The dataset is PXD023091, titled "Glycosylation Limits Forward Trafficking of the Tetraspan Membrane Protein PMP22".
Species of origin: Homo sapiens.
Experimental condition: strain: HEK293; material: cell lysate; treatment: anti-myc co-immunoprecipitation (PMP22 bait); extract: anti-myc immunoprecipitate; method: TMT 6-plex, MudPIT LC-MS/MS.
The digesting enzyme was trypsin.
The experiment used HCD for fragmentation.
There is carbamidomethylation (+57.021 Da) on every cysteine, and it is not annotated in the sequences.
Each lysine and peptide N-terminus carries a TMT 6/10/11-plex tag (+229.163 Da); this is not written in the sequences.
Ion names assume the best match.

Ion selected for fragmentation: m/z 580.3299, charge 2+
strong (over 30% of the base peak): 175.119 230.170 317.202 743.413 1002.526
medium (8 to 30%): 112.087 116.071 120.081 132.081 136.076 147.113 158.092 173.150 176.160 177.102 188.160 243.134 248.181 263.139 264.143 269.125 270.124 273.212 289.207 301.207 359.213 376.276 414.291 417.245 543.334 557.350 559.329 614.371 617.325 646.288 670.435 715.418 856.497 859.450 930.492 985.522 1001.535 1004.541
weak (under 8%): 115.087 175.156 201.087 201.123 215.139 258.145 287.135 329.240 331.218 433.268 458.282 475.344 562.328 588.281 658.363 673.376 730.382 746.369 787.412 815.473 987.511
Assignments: 175.12 [y1 +R] | 417.25 [y3 +LE] | 617.33 [y5 +AE] | 746.37 [y6 +E] | 859.45 [y7 +L] | 301.21 [b1 +A] | 414.29 [b2 +L] | 543.33 [b3 +E] | 614.37 [b4 +A] | 743.41 [b5 +E] | 856.50 [b6 +L] | 158.09 [y1-NH3] | 287.14 [y2-NH3] | 273.21 [a1] | 715.42 [a5] | 112.09 [immonium R-NH3] | 230.17 [tag ion]
Best candidate: ALEAELER (confidence 99%)
PTMs: only the fixed ones; Elemental formula: C47[13C]4H87N12[15N]O17; Matched intensity: 45%; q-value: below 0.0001; Stretches of unproven order: none